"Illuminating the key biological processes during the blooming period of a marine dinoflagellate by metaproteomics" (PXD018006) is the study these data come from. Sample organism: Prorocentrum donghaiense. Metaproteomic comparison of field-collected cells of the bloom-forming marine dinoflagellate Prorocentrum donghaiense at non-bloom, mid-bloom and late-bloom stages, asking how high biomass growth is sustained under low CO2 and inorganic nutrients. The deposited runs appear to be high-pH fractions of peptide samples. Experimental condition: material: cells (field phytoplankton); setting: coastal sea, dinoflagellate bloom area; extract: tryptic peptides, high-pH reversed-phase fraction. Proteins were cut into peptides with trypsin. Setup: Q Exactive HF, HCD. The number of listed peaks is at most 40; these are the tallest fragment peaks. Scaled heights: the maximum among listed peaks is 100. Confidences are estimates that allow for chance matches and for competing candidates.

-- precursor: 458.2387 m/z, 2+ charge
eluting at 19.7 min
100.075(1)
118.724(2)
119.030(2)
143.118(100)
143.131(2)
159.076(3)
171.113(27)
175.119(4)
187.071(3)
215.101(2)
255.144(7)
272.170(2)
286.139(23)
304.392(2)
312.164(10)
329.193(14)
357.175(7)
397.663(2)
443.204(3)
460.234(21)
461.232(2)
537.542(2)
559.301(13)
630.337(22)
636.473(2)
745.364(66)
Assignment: AVDAVMGPR
Est. probability: 99%
Modified residues: none
Precursor mass error: -1.7 ppm
Matched intensity: 95%
Bonds covered: 7 of 8
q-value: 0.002
Observed mass: 914.463 Da
Labelled peaks:
  143.118 a2
  159.076 int DA-CO
  171.113 b2
  175.119 y1
  187.071 int DA
  215.101 int VD
  255.144 y2-NH3
  272.170 y2
  286.139 b3
  312.164 y3-NH3
  329.193 y3
  357.175 b4
  443.204 y4-NH3
  460.234 y4
  559.301 y5
  630.337 y6
  745.364 y7